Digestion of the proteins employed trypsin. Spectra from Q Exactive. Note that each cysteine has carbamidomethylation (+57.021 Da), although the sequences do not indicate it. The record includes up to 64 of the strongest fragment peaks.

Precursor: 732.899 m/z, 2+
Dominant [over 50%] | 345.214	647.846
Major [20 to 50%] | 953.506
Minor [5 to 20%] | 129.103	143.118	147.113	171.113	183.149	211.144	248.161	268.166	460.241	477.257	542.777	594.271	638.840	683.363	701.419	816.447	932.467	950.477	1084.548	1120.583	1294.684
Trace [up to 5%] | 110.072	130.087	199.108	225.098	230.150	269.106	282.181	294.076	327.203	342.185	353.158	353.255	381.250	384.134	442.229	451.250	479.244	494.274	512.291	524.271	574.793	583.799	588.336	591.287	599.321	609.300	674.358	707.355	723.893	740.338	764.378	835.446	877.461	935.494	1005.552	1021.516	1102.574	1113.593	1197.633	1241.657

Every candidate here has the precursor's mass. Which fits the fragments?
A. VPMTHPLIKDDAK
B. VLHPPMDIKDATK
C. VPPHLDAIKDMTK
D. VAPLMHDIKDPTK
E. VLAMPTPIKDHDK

D, sequence VAPLMHDIKDPTK.

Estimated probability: 99%
Interpreted peaks:
  147.11 y1 +K
  248.16 y2 +T
  345.21 y3 +P
  460.24 y4 +D
  588.34 y5 +K
  701.42 y6 +I
  816.45 y7 +D
  953.51 y8 +H
  477.26 y8++
  1084.55 y9 +M
  542.78 y9++
  1197.63 y10 +L
  599.32 y10++
  1294.68 y11 +P
  647.85 y11++
  683.36 y12++ +A
  171.11 b2 +VA
  268.17 b3 +P
  381.25 b4 +L
  512.29 b5 +M
  764.38 b7 +HD
  877.46 b8 +I
  1005.55 b9 +K
  1120.58 b10 +D
  129.10 y1-H2O
  130.09 y1-NH3
  230.15 y2-H2O
  327.20 y3-H2O
  442.23 y4-H2O
  935.49 y8-H2O
  638.84 y11-H2O++
  674.36 y12-H2O++
  1102.57 b10-H2O
  143.12 a2
  353.26 a4
  723.89 prec-H2O++
  183.15 int(PL-CO)
  199.11 int(PT)
  211.14 int(PL)
  269.11 int(MH)
  282.18 int(APL)
  342.19 int(PLM)
  384.13 int(MHD)
  479.24 int(PLMH)
  494.27 int(HDIK)
  594.27 int(PLMHD)
  707.36 int(PLMHDI)
  110.07 imm. H